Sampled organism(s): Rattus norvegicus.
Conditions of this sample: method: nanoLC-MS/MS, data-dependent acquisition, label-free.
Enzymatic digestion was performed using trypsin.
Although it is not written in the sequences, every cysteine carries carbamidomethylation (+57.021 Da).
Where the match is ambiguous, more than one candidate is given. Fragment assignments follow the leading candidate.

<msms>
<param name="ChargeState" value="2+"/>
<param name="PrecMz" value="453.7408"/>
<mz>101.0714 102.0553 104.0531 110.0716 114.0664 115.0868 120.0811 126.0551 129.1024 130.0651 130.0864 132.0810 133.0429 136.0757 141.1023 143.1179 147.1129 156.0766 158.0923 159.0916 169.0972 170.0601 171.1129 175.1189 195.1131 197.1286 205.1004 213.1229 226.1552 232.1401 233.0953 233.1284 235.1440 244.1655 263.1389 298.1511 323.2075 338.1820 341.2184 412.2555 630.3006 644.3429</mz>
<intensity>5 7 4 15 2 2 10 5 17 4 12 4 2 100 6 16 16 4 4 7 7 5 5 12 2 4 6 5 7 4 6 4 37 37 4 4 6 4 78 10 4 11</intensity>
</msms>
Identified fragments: immonium Y 136.0757 | y(3) 341.2184 | y(2) 244.1655 | a(2) 235.1440 | y(1)-H2O 129.1024 | y(1) 147.1129 | y(1)-NH3 130.0864 | y(6) 644.3429 | y(4) 412.2555 | y(2)-H2O 226.1552 | int. AP 169.0972 | int. AP-CO 141.1023 | int. TM 233.0953 | int. TM-CO 205.1004 | y(3)-H2O 323.2075 | b(2) 263.1389 | immonium M 104.0531 | int. PP 195.1131
Candidate sequences:
  VYTMAPPK | 99%
Mods: none
Elemental formula: C42H67N9O11S
Calculated mass: 905.4681 Da
Intensity explained: 72%
Cleavages seen: 5 of 7
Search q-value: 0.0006
Cleavage: one end was not made by the enzyme
Order not fixed by the main ion series: V1-Y2, T3-M4